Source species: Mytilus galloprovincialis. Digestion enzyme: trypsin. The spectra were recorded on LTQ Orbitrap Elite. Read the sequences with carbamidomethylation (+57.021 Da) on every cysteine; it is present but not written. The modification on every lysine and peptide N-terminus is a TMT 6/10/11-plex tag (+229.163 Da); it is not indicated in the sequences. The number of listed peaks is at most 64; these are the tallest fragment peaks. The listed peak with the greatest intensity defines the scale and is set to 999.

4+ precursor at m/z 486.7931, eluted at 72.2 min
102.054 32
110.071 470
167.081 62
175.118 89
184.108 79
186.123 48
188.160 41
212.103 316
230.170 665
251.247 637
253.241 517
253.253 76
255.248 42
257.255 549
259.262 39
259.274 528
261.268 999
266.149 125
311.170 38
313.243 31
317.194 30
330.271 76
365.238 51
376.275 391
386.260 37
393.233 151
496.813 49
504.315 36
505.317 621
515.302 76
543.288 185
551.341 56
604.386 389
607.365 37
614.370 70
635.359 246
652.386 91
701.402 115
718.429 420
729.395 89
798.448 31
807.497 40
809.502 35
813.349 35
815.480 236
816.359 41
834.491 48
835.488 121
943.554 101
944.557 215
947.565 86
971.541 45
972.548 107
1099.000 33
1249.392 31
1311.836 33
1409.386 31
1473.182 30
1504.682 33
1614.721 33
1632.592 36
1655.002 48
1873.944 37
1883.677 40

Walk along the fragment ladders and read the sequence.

With a charge of 4+, the precursor at m/z 486.7931 amounts to 1943.143 Da as a neutral molecule.

y ladder (C-terminus first), start = water + proton (19.018):
y1 376.275: +357.257 = K(+229.16)
y2 505.317: +129.042 = E
y3 604.386: +99.069 = V
y4 718.429: +114.043 = N
y5 815.480: +97.051 = P
Last y -> MH+ (whole peptide): 1128.67 = a stretch of undetermined residues

b ions in order from the N-terminus, measured from a proton (1.007):
b1 393.233: +392.226 = Y with the terminal +229.16
b3 635.359: +242.126 = a gap that fits E + L/I (order open)

Given the precursor mass, the b ion at 635.359 and the y ion at 815.480 break bonds that are 494.32 apart: a gap that fits H + K(+229.16) (order open)

These steps get as far as Y(242.126 Da)(494.32 Da)PNVEK, leaving the gaps open.

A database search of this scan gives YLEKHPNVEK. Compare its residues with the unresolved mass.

The gap of 242.126 is LE, calculated 242.127.
The gap of 494.32 is K(tmt)H, calculated 494.317.
Peptide mass: 1943.145 Da (calculated).

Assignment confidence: very strong
Ions assigned:
Imm-E: 102.054
Imm-H: 110.071
tag ion: 230.170
internal PNV: 311.170
a1: 365.238
y1: 376.275
b1: 393.233
b4^2+: 496.813
y2: 505.317
y3: 604.386
a3: 607.365
b3: 635.359
y4-NH3: 701.402
y4: 718.429
y5-NH3: 798.448
y5: 815.480